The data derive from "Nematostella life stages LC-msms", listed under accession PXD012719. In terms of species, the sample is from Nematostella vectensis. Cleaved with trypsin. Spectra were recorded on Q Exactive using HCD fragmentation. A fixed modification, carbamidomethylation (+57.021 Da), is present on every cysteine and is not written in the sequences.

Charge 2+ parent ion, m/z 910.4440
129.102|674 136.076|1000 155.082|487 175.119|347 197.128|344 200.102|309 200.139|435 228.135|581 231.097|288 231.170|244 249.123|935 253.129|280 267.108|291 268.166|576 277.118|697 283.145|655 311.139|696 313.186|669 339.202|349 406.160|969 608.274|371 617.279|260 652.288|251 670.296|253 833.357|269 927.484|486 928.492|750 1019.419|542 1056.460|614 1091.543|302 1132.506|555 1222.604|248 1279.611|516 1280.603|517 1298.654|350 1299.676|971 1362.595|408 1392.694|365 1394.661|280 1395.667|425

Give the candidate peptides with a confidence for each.
EHFQQYGEITELNLV
How sure: confident
Runners-up: nothing close

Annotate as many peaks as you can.
m/z 231.170: y2+
m/z 267.108: b2+
m/z 670.296: b5+
m/z 833.357: b6+
m/z 1019.419: b8+
m/z 1132.506: b9+
m/z 617.279: b10++
m/z 1362.595: b11+
m/z 652.288: b5-H2O+
m/z 608.274: b10-H2O++
m/z 136.076: immonium Y

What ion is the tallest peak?
What appears at m/z 136.076 is immonium Y, namely the immonium ion of tyrosine.

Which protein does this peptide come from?
RRM domain-containing protein (NEMVEDRAFT_v1g101837, A7S2H6), residues 28 to 42.

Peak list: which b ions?
b2, b5, b6, b8, b9, b10 and b11.